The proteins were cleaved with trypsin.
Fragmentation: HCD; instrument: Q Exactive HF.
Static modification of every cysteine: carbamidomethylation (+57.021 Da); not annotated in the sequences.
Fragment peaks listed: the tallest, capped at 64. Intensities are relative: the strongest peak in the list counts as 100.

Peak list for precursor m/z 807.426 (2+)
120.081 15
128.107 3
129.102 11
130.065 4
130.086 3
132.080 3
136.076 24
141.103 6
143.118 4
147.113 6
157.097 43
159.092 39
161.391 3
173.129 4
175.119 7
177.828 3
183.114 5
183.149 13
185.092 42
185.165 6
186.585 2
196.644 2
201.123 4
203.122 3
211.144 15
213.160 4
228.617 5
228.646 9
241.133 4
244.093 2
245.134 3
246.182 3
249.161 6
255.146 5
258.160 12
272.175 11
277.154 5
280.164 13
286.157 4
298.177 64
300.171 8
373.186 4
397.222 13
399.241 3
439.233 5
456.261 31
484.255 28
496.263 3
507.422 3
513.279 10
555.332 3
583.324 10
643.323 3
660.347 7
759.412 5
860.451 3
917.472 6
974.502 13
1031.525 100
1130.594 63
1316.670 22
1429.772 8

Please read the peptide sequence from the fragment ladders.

In neutral form, the 2+ precursor at m/z 807.426 has a mass of 1612.837 Da.

y series, C-terminal residue first, counted from water plus a proton (19.018):
y1 175.119: +156.101 = R
y2 272.175: +97.056 = P
y4 456.261: +184.086 = a gap that fits P + S (order open)
y5 513.279: +57.018 = G
y6 660.347: +147.068 = F
y7 759.412: +99.065 = V
y8 860.451: +101.039 = T
y9 917.472: +57.021 = G
y10 974.502: +57.030 = G
y11 1031.525: +57.023 = G
y12 1130.594: +99.069 = V
y13 1316.670: +186.076 = W
y14 1429.772: +113.102 = L/I
Last y -> MH+ (whole peptide): 184.07 = a gap that fits P + S (order open)

b ions, from the N-terminus, starting at a proton (1.007):
b2 185.092: +184.085 = a gap that fits P + S (order open)
b3 298.177: +113.085 = L/I
b4 484.255: +186.078 = W
b5 583.324: +99.069 = V

These steps get as far as [184.085]LWVGGGTVFG[184.086]PR, leaving the gaps open. L = Leu or Ile.

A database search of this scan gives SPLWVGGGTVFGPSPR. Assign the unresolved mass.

The gap of 184.085 is SP, calculated 184.085.
The gap of 184.086 is PS, calculated 184.085.
Total: 1612.836 Da calculated, 1612.837 Da from the precursor.

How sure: secure
Peak annotations: 120.081 = Imm-F | 157.097 = a(2) | 159.092 = Imm-W | 173.129 = internal TV-CO | 175.119 = y(1) | 183.114 = internal TV-H2O | 183.149 = internal PL-CO | 185.092 = b(2) | 201.123 = internal TV | 211.144 = internal PL | 255.146 = y(2)-NH3 | 258.160 = internal WV-CO | 272.175 = y(2) | 280.164 = b(3)-H2O | 286.157 = internal WV | 298.177 = b(3) | 300.171 = internal LW | 397.222 = internal PLW | 399.241 = internal LWV | 439.233 = y(4)-NH3 | 456.261 = y(4) | 484.255 = b(4) | 513.279 = y(5) | 555.332 = a(5) | 583.324 = b(5) | 643.323 = y(6)-NH3 | 660.347 = y(6) | 759.412 = y(7) | 860.451 = y(8) | 917.472 = y(9) | 974.502 = y(10) | 1031.525 = y(11) | 1130.594 = y(12) | 1316.670 = y(13) | 1429.772 = y(14)